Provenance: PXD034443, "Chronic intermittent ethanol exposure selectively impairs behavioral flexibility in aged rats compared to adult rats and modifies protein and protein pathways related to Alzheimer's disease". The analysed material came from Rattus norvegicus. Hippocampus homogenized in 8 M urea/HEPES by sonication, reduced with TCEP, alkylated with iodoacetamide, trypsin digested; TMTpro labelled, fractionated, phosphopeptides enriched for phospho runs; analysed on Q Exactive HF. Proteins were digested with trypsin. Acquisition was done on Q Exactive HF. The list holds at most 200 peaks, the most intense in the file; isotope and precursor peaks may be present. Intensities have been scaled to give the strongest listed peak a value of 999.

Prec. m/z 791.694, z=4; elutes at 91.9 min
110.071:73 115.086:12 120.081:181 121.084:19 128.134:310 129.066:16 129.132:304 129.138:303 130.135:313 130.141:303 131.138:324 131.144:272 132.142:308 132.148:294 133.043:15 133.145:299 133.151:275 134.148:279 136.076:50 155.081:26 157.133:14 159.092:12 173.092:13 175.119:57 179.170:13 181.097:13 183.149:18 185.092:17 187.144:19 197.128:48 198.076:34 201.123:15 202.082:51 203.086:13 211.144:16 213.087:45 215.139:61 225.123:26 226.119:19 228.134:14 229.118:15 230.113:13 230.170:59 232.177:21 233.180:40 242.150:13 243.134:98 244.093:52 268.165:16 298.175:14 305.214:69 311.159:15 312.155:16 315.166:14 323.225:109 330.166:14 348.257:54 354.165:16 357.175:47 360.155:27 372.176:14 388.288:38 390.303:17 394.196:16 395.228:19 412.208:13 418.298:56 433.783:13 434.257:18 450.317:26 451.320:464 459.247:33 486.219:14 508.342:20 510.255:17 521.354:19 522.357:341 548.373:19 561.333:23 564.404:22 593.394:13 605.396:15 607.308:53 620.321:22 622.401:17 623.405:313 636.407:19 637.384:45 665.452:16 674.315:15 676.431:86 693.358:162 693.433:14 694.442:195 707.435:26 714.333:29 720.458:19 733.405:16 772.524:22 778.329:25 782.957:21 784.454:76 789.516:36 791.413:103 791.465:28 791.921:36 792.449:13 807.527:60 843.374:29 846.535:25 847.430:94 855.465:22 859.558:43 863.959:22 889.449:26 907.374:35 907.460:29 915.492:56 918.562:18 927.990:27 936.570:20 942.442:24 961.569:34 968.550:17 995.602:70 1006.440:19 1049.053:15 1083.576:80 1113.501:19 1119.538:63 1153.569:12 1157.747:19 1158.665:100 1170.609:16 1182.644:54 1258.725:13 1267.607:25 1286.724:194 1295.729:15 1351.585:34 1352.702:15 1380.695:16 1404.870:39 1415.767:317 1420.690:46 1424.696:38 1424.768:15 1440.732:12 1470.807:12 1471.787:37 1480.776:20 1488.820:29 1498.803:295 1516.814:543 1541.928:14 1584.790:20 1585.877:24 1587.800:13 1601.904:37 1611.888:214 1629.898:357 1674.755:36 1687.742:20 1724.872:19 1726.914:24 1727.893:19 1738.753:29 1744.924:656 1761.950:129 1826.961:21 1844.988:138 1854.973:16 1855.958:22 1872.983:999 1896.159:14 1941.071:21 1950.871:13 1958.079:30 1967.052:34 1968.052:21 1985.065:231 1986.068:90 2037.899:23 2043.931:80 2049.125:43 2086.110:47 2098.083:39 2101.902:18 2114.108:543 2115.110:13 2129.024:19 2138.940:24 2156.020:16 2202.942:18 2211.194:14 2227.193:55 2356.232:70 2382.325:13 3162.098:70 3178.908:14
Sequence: (+304.21)-EK(+304.21)EYQETIDQIELELATAK(+304.21) - 0.99
Elemental formula: C122[13C]21H234N26[15N]6O46; Theoretical neutral mass: 3162.7482 Da; Intensity explained: 67%; Backbone bonds with an ion: 16 of 18; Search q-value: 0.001; From protein: Intermediate filament family orphan 1 (Iffo1, A0A8I6ACM7); Protein positions: 605-623; Taxon: Rattus norvegicus; Precursor neutral mass: 3162.747 Da; Residues whose order the peaks leave open: I11-L13
Ion assignments:
mz,ion
128.134,tag reporter
129.132,tag reporter
129.138,tag reporter
130.135,tag reporter
130.141,tag reporter
131.138,tag reporter
131.144,tag reporter
132.142,tag reporter
132.148,tag reporter
133.145,tag reporter
133.151,tag reporter
134.148,tag reporter
136.076,Imm-Y
155.081,AT-H2O internal
173.092,AT internal
187.144,TI-CO internal
197.128,TI-H2O internal
201.123,ID-CO internal
215.139,TI internal
225.123,IE-H2O internal
229.118,ID internal
242.150,QI internal
243.134,IE internal
244.093,DQ internal
305.214,intact tag
312.155,TID-H2O internal
330.166,TID internal
354.165,ELE-H2O internal
357.175,IDQ internal
372.176,ELE internal
433.783,b2++
434.257,b1
451.320,y1
486.219,DQIE internal
522.357,y2
605.396,y3-H2O
623.405,y3
637.384,y9-H2O++
676.431,y4-H2O
694.442,y4
789.516,y5-H2O
807.527,y5
863.959,b9-H2O++
918.562,y6-H2O
927.990,b10-H2O++
936.570,y6
995.602,b3
1049.053,b12-H2O++
1158.665,b4
1170.609,b14-NH3++
1258.725,a5
1286.724,b5
1415.767,b6
1488.820,a7
1498.803,b7-H2O
1516.814,b7
1601.904,a8
1611.888,b8-H2O
1629.898,b8
1726.914,b9-H2O
1727.893,b9-NH3
1744.924,b9
1844.988,a10
1854.973,b10-H2O
1855.958,b10-NH3
1872.983,b10
2098.083,b12-NH3